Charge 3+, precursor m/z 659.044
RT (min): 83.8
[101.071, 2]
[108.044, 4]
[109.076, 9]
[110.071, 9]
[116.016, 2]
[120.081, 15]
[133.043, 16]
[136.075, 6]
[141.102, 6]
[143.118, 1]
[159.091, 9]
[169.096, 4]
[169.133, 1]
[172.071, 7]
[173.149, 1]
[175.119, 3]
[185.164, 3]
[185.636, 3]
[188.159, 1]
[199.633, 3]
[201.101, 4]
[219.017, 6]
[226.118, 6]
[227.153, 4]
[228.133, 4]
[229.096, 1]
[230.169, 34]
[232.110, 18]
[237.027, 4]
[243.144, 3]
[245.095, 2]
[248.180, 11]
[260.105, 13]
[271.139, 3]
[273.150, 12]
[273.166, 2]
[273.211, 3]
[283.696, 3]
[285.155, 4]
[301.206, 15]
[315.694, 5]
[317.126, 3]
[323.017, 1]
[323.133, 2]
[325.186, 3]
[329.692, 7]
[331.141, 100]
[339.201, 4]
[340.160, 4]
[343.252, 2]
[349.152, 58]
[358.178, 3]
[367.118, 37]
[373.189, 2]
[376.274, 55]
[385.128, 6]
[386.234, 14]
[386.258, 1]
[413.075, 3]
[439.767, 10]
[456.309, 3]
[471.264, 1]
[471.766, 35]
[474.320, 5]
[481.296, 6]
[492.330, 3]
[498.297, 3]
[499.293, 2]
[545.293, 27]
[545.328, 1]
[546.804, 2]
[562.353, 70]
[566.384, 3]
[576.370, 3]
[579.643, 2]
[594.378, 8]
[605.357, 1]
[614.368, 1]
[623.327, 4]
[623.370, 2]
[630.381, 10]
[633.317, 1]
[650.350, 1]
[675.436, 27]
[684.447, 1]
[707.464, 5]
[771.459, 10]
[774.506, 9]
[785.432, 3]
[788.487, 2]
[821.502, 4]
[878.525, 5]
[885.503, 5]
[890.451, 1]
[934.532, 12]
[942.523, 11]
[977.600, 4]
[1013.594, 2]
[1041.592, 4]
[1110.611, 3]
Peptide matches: {"(+229.16)-APM(+15.99)ILNGVC(+57.02)VIWK(+229.16)": "high, 99%"}
Mods: a TMT 6/10/11-plex tag on the N-terminus, oxidation on M3, carbamidomethylation on C9 and a TMT 6/10/11-plex tag on K13
Elemental formula: C85[13C]8H153N19[15N]2O21S2
Monoisotopic mass: 1974.1200 Da
Taxon: Mus musculus
Assignments:
133.043: immonium C(cam)
159.091: immonium W
230.169: intact tag
271.139: internal NGV
273.166: y2-NH3²⁺
273.211: a1
285.155: internal LNG
301.206: b1
317.126: internal GVC(+57.02)
358.178: internal PM(+15.99)I
373.189: internal C(+57.02)VI
376.274: y1
471.264: internal PM(+15.99)IL
481.296: b3-CH4SO
545.293: b3
545.328: y2-NH3
562.353: y2
594.378: b4-CH4SO
675.436: y3
707.464: b5-CH4SO
771.459: b5
774.506: y4
821.502: b6-CH4SO
878.525: b7-CH4SO
885.503: b6
934.532: y5
942.523: b7
977.600: b8-CH4SO
1013.594: a8
1041.592: b8

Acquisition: The sample material stems from Mus musculus. Experimental condition: material: CD4+ T cell blasts; extract: streptavidin affinity purification; mixed: p110δ-AviTag vs control pull-down, unstimulated vs TCR-stimulated. Digest: trypsin. Spectra from Q Exactive Plus, fragmentation method HCD.